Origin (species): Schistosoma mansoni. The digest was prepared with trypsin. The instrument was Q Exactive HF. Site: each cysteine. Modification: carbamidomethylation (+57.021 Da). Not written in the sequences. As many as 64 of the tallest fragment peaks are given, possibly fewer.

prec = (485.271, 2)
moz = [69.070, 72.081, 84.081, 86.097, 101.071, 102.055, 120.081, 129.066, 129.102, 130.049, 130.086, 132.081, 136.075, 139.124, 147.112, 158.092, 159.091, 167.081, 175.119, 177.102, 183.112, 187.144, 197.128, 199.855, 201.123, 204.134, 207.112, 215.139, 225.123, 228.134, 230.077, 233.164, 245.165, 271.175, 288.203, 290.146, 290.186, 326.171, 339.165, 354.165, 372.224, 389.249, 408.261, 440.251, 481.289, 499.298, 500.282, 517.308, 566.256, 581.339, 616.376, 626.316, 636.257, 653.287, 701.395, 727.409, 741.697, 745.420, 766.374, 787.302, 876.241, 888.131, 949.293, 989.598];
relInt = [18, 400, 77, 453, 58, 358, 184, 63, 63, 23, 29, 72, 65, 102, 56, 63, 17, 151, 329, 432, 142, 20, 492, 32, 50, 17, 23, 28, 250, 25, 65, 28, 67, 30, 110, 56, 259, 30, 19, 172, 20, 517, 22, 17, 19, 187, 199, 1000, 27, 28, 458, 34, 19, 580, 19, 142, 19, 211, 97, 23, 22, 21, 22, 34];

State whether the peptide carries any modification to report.
The answer is yes: cyclisation to pyroglutamate on the N-terminus.

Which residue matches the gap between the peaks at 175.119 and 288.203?
Here the gap is 113.084, a match for leucine or isoleucine (L/I) with its residue mass of 113.084.

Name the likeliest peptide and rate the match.
[Gln->pyro-Glu]-QIEVQTIR (almost certain, 99%)

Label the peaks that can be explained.
y1 = 175.119; y2 = 288.203; y3 = 389.249; y4 = 517.308; y5 = 616.376; y6 = 745.420; b2 = 225.123; b3 = 354.165; y1-NH3 = 158.092; y2-NH3 = 271.175; y3-NH3 = 372.224; y4-H2O = 499.298; y4-NH3 = 500.282; y6-H2O = 727.409; b2-H2O = 207.112; a2 = 197.128; a3 = 326.171; int TI-CO = 187.144; int TI = 215.139; int VQ = 228.134; immonium V = 72.081; immonium L/I = 86.097; immonium Q = 101.071; immonium E = 102.055

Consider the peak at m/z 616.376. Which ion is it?
You are looking at y5 at m/z 616.376, which corresponds to the last 5 residues (VQTIR), charge 1+.

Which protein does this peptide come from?
Family S28 unassigned peptidase (S28 family) (G4VRT6), residues 460 to 467.